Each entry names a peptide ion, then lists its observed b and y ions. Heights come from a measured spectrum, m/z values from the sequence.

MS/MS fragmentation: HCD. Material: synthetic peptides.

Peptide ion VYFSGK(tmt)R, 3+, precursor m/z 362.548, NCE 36
(175.119, 57) [y1]; (263.139, 3) [b2]; (266.692, 2) [y2^2]; (295.203, 8) [y3^2]; (338.719, 25) [y4^2]; (412.253, 100) [y5^2]; (493.785, 65) [y6^2]; (589.398, 1) [y3];
(676.430, 6) [y4]; (823.499, 3) [y5]

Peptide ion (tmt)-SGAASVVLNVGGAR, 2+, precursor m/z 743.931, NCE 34
(175.119, 100) [y1]; (317.202, 56) [b1]; (360.199, 56) [y4]; (374.224, 38) [b2]; (445.261, 62) [b3]; (459.267, 12) [y5]; (516.298, 50) [b4]; (573.310, 12) [y6];
(603.330, 50) [b5]; (686.394, 31) [y7]; (702.398, 81) [b6]; (785.463, 38) [y8]; (801.467, 81) [b7]; (884.531, 31) [y9]; (914.551, 50) [b8]; (971.563, 50) [y10];
(1028.594, 31) [b9]; (1042.600, 56) [y11]; (1170.659, 62) [y13]; (1312.742, 25) [b13]

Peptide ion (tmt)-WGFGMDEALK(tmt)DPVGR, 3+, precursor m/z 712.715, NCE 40
(175.119, 16) [y1]; (232.140, 4) [y2]; (331.209, 1) [y3]; (416.250, 9) [b1]; (428.262, 100) [y4]; (473.271, 5) [b2]; (542.837, 2) [y8^2]; (543.289, 2) [y5];
(607.359, 4) [y9^2]; (620.339, 6) [b3]; (677.361, 9) [b4]; (758.903, 1) [y12^2]; (797.429, 2) [b10^2]; (808.401, 3) [b5]; (832.437, 1) [y13^2]; (854.942, 12) [b11^2];
(860.948, 3) [y14^2]; (923.428, 13) [b6]; (981.513, 1) [b14^2]; (1052.471, 6) [b7]; (1084.668, 1) [y8]; (1123.508, 4) [b8]; (1236.592, 3) [b9]

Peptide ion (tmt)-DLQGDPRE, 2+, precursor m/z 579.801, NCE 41
(287.135, 11) [y5^2]; (304.162, 3) [y2]; (345.197, 26) [b1]; (401.214, 100) [y3]; (458.281, 12) [b2]; (586.340, 12) [b3]; (643.361, 9) [b4]; (758.388, 55) [b5];
(814.405, 1) [y7]

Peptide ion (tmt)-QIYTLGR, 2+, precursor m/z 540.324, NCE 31
(175.119, 73) [y1]; (232.140, 10) [y2]; (345.224, 8) [y3]; (358.229, 69) [b1]; (446.272, 15) [y4]; (471.313, 59) [b2]; (609.336, 48) [y5]; (634.376, 53) [b3];
(722.420, 83) [y6]; (735.424, 100) [b4]; (848.508, 54) [b5]; (905.529, 62) [b6]

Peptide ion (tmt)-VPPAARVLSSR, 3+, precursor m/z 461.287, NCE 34
(175.119, 20) [y1]; (262.151, 2) [y2]; (281.171, 1) [y5^2]; (329.239, 64) [b1]; (349.183, 12) [y3]; (359.222, 2) [y6^2]; (394.741, 2) [y7^2]; (411.263, 19) [b6^2];
(426.291, 4) [b2]; (462.267, 19) [y4]; (478.785, 6) [y9^2]; (517.340, 10) [b8^2]; (527.312, 100) [y10^2]; (560.856, 9) [b9^2]; (561.336, 19) [y5]; (594.381, 11) [b4];
(604.372, 13) [b10^2]; (665.418, 3) [b5]

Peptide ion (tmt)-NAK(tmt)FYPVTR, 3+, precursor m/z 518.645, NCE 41
(175.119, 51) [y1]; (276.167, 6) [y2]; (344.213, 17) [b1]; (375.235, 2) [y3]; (386.758, 36) [b3^2]; (415.250, 9) [b2]; (460.292, 72) [b4^2]; (472.288, 29) [y4];
(541.824, 100) [b5^2]; (570.342, 6) [y7^2]; (590.350, 8) [b6^2]; (605.861, 9) [y8^2]; (635.351, 13) [y5]; (639.884, 12) [b7^2]; (690.408, 16) [b8^2]; (772.508, 2) [b3];
(782.420, 15) [y6]; (919.577, 3) [b4]; (1082.640, 4) [b5]; (1139.677, 2) [y7]

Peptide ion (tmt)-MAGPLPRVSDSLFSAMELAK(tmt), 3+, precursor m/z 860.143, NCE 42
(361.211, 40) [b1]; (376.276, 100) [y1]; (432.248, 27) [b2]; (447.313, 64) [y2]; (476.784, 16) [b7^2]; (489.269, 29) [b3]; (560.397, 41) [y3]; (627.347, 58) [b10^2];
(670.863, 16) [b11^2]; (689.440, 31) [y4]; (699.406, 62) [b5]; (727.405, 20) [b12^2]; (800.940, 27) [b13^2]; (820.480, 23) [y5]; (844.456, 16) [b14^2]; (879.974, 24) [b15^2];
(891.517, 15) [y6]; (940.511, 7) [y15^2]; (945.494, 11) [b16^2]; (978.549, 18) [y7]; (1010.016, 14) [b17^2]; (1125.618, 7) [y8]; (1253.687, 9) [b10]; (1325.734, 9) [y10]

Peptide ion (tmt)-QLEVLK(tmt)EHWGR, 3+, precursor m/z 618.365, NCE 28
(175.119, 65) [y1]; (232.140, 17) [y2]; (358.229, 50) [b1]; (418.220, 19) [y3]; (471.313, 13) [b2]; (521.293, 12) [y6^2]; (555.279, 54) [y4]; (577.835, 12) [y7^2];
(585.387, 42) [b6^2]; (600.355, 50) [b3]; (627.369, 38) [y8^2]; (649.908, 100) [b7^2]; (684.321, 13) [y5]; (691.891, 23) [y9^2]; (699.424, 23) [b4]; (718.437, 63) [b8^2];
(748.433, 63) [y10^2]; (811.477, 19) [b9^2]; (839.988, 71) [b10^2]; (1041.579, 6) [y6]; (1154.663, 8) [y7]; (1253.732, 8) [y8]; (1382.774, 6) [y9]

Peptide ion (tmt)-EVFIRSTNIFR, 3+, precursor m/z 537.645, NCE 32
(175.119, 65) [y1]; (322.187, 11) [y2]; (359.213, 17) [b1]; (435.271, 9) [y3]; (437.771, 30) [b5^2]; (447.251, 2) [y7^2]; (458.281, 42) [b2]; (481.287, 3) [b6^2];
(503.793, 5) [y8^2]; (531.811, 8) [b7^2]; (549.314, 21) [y4]; (577.327, 10) [y9^2]; (588.832, 92) [b8^2]; (605.350, 83) [b3]; (626.862, 45) [y10^2]; (645.374, 100) [b9^2];
(650.362, 21) [y5]; (718.434, 32) [b4]; (718.909, 93) [b10^2]; (737.394, 63) [y6]; (1176.657, 3) [b8]; (1289.741, 3) [b9]